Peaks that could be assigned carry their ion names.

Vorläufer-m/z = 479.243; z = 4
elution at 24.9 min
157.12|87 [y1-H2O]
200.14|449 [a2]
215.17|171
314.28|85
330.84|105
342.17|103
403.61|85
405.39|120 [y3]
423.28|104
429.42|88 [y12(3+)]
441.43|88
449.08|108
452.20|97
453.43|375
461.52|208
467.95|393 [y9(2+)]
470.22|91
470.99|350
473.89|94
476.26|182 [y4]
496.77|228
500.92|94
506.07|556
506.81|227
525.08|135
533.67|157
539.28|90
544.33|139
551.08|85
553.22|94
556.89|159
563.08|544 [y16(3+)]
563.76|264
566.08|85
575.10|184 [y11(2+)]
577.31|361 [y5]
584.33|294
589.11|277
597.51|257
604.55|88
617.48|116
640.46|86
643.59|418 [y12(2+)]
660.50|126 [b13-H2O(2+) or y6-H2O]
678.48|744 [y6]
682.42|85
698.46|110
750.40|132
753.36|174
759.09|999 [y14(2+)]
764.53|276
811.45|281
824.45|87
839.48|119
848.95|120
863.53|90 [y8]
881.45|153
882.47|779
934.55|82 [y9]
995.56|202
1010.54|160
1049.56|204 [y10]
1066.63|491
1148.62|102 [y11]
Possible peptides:
* NIGIC(cam)AHVDAGKTTATER [near certain, 99%]
Modified residues: carbamidomethylation on C5; Elemental formula: C78H132N26O28S; Calculated monoisotopic mass: 1912.9425 Da; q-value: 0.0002

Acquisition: Recorded for this sample: run type: fraction series; organism: Candidatus Nanohaloarchaeum antarcticus with Halorubrum lacusprofundi (enrichment co-culture); material: cells (whole cell protein extract); extract: SDS-PAGE gel slice, in-gel trypsin digest; fraction: gel slice 95-175 kDa. The digesting enzyme was trypsin. Acquisition was done on Orbitrap Fusion Lumos. Fragment m/z values are accurate only to about 0.5.